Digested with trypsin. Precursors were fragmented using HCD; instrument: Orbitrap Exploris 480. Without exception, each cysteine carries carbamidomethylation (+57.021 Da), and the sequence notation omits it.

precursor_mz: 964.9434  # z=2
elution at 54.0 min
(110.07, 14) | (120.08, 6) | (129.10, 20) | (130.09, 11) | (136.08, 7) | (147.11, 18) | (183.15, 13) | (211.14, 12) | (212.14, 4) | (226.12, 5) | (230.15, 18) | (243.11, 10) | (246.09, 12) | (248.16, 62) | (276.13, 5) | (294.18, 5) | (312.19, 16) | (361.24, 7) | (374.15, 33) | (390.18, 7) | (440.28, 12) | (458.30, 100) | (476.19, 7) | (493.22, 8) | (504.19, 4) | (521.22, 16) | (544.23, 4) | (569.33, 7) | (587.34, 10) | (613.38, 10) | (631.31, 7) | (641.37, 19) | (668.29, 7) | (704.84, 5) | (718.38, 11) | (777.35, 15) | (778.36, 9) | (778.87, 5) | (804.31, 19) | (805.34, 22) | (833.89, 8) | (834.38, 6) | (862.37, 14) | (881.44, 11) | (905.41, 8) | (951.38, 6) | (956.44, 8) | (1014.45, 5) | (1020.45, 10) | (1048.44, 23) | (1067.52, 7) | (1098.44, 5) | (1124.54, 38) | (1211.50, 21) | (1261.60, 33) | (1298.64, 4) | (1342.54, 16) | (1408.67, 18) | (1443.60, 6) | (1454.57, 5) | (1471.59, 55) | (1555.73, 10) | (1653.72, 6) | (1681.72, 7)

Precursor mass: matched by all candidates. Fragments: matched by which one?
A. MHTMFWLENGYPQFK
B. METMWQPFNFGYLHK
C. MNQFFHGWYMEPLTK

Candidate C. A count of matched b and y ions gives 2 for A, 1 for B and 25 for C.

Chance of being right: 99%
Annotation: 110.07 -> immonium H, 120.08 -> immonium F, 129.10 -> y1-H2O, 130.09 -> y1-NH3, 136.08 -> immonium Y, 147.11 -> y1, 183.15 -> int. PL-CO, 211.14 -> int. PL, 230.15 -> y2-H2O, 243.11 -> int. NQ, 246.09 -> b2, 248.16 -> y2, 276.13 -> int. QF, 294.18 -> int. PLT-H2O, 312.19 -> int. PLT, 361.24 -> y3, 374.15 -> b3, 390.18 -> int. NQF, 440.28 -> y4-H2O, 458.30 -> y4, 493.22 -> a4, 504.19 -> b4-NH3, 521.22 -> b4, 544.23 -> int. HGWY, 569.33 -> y5-H2O, 587.34 -> y5, 631.31 -> y10^2+, 668.29 -> b5, 704.84 -> y11^2+, 718.38 -> y6, 777.35 -> a6, 805.34 -> b6, 833.89 -> y13-NH3^2+, 862.37 -> b7, 881.44 -> y7, 1020.45 -> a8, 1048.44 -> b8, 1067.52 -> y8, 1124.54 -> y9, 1211.50 -> b9, 1261.60 -> y10, 1342.54 -> b10, 1408.67 -> y11, 1443.60 -> a11, 1454.57 -> b11-NH3, 1471.59 -> b11, 1555.73 -> y12, 1653.72 -> a13, 1681.72 -> b13